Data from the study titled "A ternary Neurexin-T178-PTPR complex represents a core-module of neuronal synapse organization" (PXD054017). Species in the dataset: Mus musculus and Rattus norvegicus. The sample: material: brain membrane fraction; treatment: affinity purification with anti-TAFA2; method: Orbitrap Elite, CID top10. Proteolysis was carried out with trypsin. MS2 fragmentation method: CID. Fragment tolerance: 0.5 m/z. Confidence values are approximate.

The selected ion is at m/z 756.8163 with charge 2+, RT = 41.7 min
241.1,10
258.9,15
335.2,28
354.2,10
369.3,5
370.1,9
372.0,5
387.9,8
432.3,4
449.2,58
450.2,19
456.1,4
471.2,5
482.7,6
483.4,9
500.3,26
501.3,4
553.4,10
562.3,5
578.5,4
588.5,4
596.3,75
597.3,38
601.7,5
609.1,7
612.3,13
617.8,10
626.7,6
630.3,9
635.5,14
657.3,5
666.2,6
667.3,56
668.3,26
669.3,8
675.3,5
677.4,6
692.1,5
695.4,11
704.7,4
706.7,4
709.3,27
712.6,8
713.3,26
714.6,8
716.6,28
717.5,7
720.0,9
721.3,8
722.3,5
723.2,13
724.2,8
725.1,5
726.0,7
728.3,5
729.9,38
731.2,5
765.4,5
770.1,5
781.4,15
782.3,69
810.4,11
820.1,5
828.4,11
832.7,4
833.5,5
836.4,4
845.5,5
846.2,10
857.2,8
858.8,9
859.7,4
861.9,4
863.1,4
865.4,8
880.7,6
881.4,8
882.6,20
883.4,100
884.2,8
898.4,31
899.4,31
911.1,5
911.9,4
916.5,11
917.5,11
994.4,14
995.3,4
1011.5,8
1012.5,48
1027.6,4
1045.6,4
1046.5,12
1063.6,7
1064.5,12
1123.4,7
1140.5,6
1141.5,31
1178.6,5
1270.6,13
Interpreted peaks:
y2+ 335.2
y3+ 450.2
y5+ 668.3
y6+ 782.3
y7+ 883.4
y8+ 1012.5
y9+ 1141.5
y10+ 1270.6
b5+ 630.3
b8+ 916.5
b10+ 1178.6
y7-H2O+ 865.4
y8-H2O+ 994.4
y9-H2O+ 1123.4
b3-H2O+ 354.2
b4-H2O+ 483.4
b5-H2O+ 612.3
b6-H2O+ 713.3
b7-NH3+ 828.4
b8-H2O+ 898.4
b8-NH3+ 899.4
b9-NH3+ 1046.5
y5+ isotope 669.3
Candidates, best first:
1. ELEEETNAFN(+0.98)C(+57.02)R | 0.55
2. ELEEETN(+0.98)AFNC(+57.02)R | 0.45
Measured neutral mass: 1511.618 Da